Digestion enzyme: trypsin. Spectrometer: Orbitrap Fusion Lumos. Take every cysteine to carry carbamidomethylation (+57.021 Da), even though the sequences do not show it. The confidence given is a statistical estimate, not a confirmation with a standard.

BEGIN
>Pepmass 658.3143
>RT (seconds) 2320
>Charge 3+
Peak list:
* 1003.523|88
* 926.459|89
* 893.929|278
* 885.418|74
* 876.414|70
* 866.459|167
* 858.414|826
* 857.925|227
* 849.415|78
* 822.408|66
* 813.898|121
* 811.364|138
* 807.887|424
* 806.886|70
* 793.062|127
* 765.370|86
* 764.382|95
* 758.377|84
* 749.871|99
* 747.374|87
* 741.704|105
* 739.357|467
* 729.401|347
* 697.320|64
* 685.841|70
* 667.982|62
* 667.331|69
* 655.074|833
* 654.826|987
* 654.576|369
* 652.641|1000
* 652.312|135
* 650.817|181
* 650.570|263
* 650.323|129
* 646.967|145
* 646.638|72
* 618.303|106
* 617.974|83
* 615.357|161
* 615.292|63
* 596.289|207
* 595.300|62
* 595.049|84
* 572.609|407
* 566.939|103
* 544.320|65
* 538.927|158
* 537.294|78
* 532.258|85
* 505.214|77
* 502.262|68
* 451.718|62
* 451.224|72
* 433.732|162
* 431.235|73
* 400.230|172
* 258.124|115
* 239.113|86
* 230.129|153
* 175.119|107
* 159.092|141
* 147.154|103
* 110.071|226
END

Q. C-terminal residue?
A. The residue is arginine (R).

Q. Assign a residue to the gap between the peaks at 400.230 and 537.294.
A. Between the peaks lies a gap of 137.064, matching histidine (H), for which the residue mass is 137.059.

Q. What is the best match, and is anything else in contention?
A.
1) WATHGRPEQVNCHPQR [99%]

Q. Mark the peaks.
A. 110.071 imm(H), 159.092 imm(W), 175.119 y1, 230.129 a2, 258.124 b2, 400.230 y3, 532.258 b9++, 537.294 y4, 538.927 y13+++, 572.609 y14+++, 596.289 y15+++, 652.312 p-H2O+++, 652.641 p-NH3+++, 697.320 y5, 739.357 y12++, 807.887 y13++, 811.364 y6, 858.414 y14++, 885.418 y15-NH3++, 893.929 y15++